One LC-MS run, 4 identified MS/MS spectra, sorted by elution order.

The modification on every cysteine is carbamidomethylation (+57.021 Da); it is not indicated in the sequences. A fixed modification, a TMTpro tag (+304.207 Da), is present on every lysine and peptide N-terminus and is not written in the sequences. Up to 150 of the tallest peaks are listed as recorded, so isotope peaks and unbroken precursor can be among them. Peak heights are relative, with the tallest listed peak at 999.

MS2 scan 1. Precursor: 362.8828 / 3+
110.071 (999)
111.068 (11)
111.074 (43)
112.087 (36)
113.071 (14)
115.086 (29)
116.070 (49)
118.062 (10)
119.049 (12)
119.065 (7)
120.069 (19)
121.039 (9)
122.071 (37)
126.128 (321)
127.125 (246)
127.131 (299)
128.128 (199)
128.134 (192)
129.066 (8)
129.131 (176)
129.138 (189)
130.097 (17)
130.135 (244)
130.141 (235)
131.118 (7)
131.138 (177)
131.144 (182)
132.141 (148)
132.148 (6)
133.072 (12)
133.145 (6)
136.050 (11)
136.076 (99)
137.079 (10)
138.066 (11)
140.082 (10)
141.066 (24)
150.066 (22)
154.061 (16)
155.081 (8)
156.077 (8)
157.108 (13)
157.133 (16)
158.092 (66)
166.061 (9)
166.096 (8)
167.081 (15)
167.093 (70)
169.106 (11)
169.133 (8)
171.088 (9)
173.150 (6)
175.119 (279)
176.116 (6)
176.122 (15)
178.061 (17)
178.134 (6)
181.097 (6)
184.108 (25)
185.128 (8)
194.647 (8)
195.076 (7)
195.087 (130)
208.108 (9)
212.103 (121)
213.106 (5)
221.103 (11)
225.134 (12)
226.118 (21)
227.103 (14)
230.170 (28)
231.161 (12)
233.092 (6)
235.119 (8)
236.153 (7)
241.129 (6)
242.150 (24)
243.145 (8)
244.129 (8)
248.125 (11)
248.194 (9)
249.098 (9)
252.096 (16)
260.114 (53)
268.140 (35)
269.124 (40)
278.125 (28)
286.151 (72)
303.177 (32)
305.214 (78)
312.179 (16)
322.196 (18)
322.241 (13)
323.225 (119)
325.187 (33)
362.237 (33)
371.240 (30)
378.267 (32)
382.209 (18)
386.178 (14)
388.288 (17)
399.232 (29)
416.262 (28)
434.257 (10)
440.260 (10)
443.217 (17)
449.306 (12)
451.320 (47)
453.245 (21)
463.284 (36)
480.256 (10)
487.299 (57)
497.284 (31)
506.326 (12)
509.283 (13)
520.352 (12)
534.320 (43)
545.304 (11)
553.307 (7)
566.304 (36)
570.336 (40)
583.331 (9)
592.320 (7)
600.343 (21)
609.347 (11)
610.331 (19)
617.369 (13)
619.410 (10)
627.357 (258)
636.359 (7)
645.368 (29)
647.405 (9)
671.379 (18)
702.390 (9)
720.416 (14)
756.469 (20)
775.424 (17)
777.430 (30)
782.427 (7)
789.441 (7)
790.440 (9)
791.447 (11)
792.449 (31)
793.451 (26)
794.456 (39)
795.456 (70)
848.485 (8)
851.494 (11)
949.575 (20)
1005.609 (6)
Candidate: HGTALQR
Estimated confidence: 0.95
Other candidates: none
PTMs: only the fixed ones; Calculated monoisotopic mass: 1085.6266 Da; Protein: Oxysterol-binding protein 1 (Osbp, Q3B7Z2); Taxon: Mus musculus; Measured neutral mass: 1085.627 Da; Order not fixed by the main ion series: G2-T3
Fragment ions: immonium H = 110.071 | immonium H 13C = 111.074 | immonium R-NH3 = 112.087 | reporter ion = 126.128 | reporter ion = 127.125 | reporter ion = 127.131 | reporter ion = 128.128 | reporter ion = 128.134 | reporter ion = 129.131 | reporter ion = 129.138 | reporter ion = 130.135 | reporter ion = 130.141 | reporter ion = 131.138 | reporter ion = 131.144 | reporter ion = 132.141 | reporter ion = 132.148 | reporter ion = 133.145 | y1-H2O+ = 157.108 | AL-CO internal = 157.133 | y1-NH3+ = 158.092 | y1+ = 175.119 | y1+ 13C = 176.122 | AL internal = 185.128 | LQ internal = 242.150 | y2-NH3+ = 286.151 | y2+ = 303.177 | cleaved tag = 305.214 | y3-NH3+ = 399.232 | y3+ = 416.262 | y4+ = 487.299 | y5-H2O+ = 570.336 | b3+ = 600.343 | y6-H2O+ = 627.357 | y6+ = 645.368 | b4+ = 671.379

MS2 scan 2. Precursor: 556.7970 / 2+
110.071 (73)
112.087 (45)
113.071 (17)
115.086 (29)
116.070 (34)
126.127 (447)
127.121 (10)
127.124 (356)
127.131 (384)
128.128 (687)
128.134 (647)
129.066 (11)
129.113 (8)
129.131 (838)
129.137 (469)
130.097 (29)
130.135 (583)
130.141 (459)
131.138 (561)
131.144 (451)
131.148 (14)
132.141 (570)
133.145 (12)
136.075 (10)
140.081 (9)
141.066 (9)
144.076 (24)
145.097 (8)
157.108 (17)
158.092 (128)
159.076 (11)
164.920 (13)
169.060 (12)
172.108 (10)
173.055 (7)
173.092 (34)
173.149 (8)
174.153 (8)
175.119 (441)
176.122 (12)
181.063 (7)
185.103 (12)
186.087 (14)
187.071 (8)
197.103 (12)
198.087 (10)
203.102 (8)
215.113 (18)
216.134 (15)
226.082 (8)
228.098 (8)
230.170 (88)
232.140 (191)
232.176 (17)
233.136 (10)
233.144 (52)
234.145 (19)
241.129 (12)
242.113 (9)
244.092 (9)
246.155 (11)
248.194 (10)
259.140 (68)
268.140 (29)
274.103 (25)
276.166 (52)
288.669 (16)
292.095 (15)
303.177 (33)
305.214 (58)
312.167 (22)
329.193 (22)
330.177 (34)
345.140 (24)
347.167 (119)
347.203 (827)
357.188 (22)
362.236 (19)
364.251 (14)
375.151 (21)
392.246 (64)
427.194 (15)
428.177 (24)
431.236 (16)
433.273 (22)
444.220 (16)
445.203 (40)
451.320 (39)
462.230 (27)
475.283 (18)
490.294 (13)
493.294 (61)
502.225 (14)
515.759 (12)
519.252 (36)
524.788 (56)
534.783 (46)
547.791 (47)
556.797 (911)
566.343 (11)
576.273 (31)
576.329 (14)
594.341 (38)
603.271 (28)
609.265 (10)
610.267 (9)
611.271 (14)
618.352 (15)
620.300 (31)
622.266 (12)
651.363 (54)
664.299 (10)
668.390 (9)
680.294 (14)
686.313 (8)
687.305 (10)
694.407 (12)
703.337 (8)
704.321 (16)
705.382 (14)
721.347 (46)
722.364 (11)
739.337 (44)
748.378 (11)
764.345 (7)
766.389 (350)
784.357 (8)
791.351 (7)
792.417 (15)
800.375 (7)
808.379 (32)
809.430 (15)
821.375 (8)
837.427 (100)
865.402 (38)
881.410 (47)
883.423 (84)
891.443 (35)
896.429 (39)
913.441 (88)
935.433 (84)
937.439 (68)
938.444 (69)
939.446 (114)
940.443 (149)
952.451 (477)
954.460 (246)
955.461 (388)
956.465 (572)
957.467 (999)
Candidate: STTGDATR
Estimated confidence: 0.99
Other candidates: none
PTMs: only the fixed ones; Calculated monoisotopic mass: 1111.5794 Da; Protein: Inositol 1,4,5-trisphosphate receptor-interacting protein (Itprip, Q3TNL8); Taxon: Mus musculus; Measured neutral mass: 1111.579 Da; Order not fixed by the main ion series: none
Fragment ions: immonium R-NH3 = 112.087 | reporter ion = 126.127 | reporter ion = 127.121 | reporter ion = 127.124 | reporter ion = 127.131 | reporter ion = 128.128 | reporter ion = 128.134 | immonium R = 129.113 | reporter ion = 129.131 | reporter ion = 129.137 | reporter ion = 130.135 | reporter ion = 130.141 | reporter ion = 131.138 | reporter ion = 131.144 | reporter ion = 131.148 | reporter ion = 132.141 | reporter ion = 133.145 | y1-H2O+ = 157.108 | y1-NH3+ = 158.092 | y1+ = 175.119 | y1+ 13C = 176.122 | GDA internal = 244.092 | y2-NH3+ = 259.140 | TGD internal = 274.103 | y2+ = 276.166 | cleaved tag = 305.214 | y3-H2O+ = 329.193 | y3-NH3+ = 330.177 | TGDA internal = 345.140 | y3+ = 347.203 | a1+ = 364.251 | TTGD internal = 375.151 | b1+ = 392.246 | y4-H2O+ = 444.220 | y4-NH3+ = 445.203 | y4+ = 462.230 | b2-H2O+ = 475.283 | b2+ = 493.294 | y5-NH3+ = 502.225 | y5+ = 519.252 | precursor-H2O++ = 547.791 | precursor++ = 556.797 | a3+ = 566.343 | b3-H2O+ = 576.329 | b3+ = 594.341 | y6-NH3+ = 603.271 | y6+ = 620.300 | b4+ = 651.363 | y7-H2O+ = 703.337 | y7-NH3+ = 704.321 | y7+ = 721.347 | b5-H2O+ = 748.378 | b5+ = 766.389 | a6+ = 809.430 | b6+ = 837.427

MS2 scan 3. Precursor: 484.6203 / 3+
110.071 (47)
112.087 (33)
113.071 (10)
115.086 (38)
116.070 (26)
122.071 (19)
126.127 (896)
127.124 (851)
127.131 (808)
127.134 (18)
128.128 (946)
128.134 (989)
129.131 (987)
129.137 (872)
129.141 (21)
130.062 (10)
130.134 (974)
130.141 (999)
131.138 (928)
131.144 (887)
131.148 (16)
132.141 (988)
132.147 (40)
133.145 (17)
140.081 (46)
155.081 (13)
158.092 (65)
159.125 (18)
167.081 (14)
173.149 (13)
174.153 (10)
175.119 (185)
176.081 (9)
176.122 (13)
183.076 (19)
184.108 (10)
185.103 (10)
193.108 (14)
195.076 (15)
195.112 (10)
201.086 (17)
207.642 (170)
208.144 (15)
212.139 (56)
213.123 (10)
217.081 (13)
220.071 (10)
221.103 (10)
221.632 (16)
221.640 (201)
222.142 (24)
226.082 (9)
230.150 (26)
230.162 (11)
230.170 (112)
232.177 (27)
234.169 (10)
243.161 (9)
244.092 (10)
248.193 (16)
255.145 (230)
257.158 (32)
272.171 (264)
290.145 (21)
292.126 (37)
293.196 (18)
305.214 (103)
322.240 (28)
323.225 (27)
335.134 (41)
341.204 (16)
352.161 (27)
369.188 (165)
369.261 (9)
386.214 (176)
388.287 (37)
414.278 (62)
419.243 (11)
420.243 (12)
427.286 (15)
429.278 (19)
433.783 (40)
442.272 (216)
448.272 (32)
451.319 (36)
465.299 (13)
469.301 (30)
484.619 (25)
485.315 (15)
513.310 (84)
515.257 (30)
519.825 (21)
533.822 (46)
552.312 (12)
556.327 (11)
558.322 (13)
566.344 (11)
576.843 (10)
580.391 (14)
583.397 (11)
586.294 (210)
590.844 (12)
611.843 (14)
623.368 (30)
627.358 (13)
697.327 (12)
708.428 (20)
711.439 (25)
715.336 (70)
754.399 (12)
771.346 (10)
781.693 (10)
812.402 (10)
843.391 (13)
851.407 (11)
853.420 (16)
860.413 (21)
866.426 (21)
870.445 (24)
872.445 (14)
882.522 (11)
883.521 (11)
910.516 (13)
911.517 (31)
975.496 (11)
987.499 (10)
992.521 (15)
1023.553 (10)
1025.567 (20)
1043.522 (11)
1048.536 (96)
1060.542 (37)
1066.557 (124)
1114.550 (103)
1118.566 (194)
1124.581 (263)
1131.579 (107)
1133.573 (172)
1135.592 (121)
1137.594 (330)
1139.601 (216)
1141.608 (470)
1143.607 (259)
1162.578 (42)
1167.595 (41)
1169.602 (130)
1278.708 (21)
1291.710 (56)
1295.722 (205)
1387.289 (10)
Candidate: KEAENPR
Estimated confidence: 0.99
Other candidates: none
PTMs: only the fixed ones; Calculated monoisotopic mass: 1450.8389 Da; Measured neutral mass: 1450.839 Da; Order not fixed by the main ion series: none
Fragment ions: immonium R-NH3 = 112.087 | reporter ion = 126.127 | reporter ion = 127.124 | reporter ion = 127.131 | reporter ion = 127.134 | reporter ion = 128.128 | reporter ion = 128.134 | reporter ion = 129.131 | reporter ion = 129.137 | reporter ion = 129.141 | reporter ion = 130.134 | reporter ion = 130.141 | reporter ion = 131.138 | reporter ion = 131.144 | reporter ion = 131.148 | reporter ion = 132.141 | reporter ion = 132.147 | reporter ion = 133.145 | y1-NH3+ = 158.092 | y1+ = 175.119 | y1+ 13C = 176.122 | y2-NH3+ = 255.145 | y2+ = 272.171 | cleaved tag = 305.214 | y3-NH3+ = 369.188 | b1++ = 369.261 | y3+ = 386.214 | b2++ = 433.783 | b3++ = 469.301 | precursor+++ = 484.619 | y4+ = 515.257 | b4++ = 533.822 | y5+ = 586.294 | b5++ = 590.844 | y6-H2O+ = 697.327 | y6+ = 715.336

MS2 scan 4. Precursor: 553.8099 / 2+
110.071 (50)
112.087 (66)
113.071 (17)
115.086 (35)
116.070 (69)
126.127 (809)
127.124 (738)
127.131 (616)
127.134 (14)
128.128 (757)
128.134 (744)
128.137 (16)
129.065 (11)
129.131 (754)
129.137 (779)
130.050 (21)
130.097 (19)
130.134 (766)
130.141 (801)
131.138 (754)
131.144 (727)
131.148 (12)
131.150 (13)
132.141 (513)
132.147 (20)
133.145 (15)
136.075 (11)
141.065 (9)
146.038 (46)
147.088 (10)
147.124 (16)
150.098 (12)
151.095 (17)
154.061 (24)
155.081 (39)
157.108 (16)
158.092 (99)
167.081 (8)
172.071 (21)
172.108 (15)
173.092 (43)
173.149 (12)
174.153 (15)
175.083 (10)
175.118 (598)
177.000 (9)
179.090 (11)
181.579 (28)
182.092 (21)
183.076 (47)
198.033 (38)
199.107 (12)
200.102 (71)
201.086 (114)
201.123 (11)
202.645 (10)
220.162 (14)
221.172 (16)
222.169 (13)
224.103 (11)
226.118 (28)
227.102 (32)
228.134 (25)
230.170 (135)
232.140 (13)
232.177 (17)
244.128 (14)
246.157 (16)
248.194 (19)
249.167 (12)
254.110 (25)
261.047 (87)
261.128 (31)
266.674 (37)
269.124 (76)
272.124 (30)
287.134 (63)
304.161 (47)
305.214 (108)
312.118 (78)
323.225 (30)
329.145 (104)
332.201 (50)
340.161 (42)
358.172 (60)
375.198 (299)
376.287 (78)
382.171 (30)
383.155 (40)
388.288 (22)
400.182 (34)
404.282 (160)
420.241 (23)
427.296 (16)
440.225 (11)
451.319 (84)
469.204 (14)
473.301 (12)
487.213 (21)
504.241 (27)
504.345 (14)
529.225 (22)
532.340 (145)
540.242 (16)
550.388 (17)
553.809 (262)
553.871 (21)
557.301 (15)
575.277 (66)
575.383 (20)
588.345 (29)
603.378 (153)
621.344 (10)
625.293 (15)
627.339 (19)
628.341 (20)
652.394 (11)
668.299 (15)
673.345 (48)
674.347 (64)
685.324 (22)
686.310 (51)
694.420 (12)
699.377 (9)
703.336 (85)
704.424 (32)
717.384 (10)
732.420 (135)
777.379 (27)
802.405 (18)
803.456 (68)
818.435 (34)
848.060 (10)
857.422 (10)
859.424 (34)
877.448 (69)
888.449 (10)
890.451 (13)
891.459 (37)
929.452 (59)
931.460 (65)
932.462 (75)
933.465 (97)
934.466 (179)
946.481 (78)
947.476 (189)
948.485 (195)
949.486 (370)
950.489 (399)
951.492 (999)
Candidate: VQAEAER
Estimated confidence: 0.99
Other candidates: none
PTMs: only the fixed ones; Calculated monoisotopic mass: 1105.6052 Da; Protein: Beclin-1 (Becn1, O88597); Taxon: Mus musculus; Measured neutral mass: 1105.605 Da; Order not fixed by the main ion series: none
Fragment ions: immonium R-NH3 = 112.087 | reporter ion = 126.127 | reporter ion = 127.124 | reporter ion = 127.131 | reporter ion = 127.134 | reporter ion = 128.128 | reporter ion = 128.134 | reporter ion = 128.137 | reporter ion = 129.131 | reporter ion = 129.137 | reporter ion = 130.134 | reporter ion = 130.141 | reporter ion = 131.138 | reporter ion = 131.144 | reporter ion = 131.148 | reporter ion = 131.150 | reporter ion = 132.141 | reporter ion = 132.147 | reporter ion = 133.145 | y1-H2O+ = 157.108 | y1-NH3+ = 158.092 | y1+ = 175.118 | AEA internal = 272.124 | y2-NH3+ = 287.134 | y2+ = 304.161 | cleaved tag = 305.214 | QAE internal = 329.145 | y3-NH3+ = 358.172 | y3+ = 375.198 | a1+ = 376.287 | QAEA internal = 400.182 | b1+ = 404.282 | y4-NH3+ = 487.213 | y4+ = 504.241 | a2+ = 504.345 | b2+ = 532.340 | precursor++ = 553.809 | y5+ = 575.277 | a3+ = 575.383 | b3+ = 603.378 | y6-H2O+ = 685.324 | y6-NH3+ = 686.310 | y6+ = 703.336 | a4+ = 704.424 | b4+ = 732.420 | b5+ = 803.456

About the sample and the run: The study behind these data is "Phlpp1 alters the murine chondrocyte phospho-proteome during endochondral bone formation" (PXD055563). Organism: Mus musculus. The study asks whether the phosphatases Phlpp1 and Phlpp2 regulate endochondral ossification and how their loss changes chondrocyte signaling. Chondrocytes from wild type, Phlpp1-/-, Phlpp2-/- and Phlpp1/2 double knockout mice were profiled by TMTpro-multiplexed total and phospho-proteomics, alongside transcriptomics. The peptides result from digestion with trypsin. The data come from Orbitrap Fusion Lumos.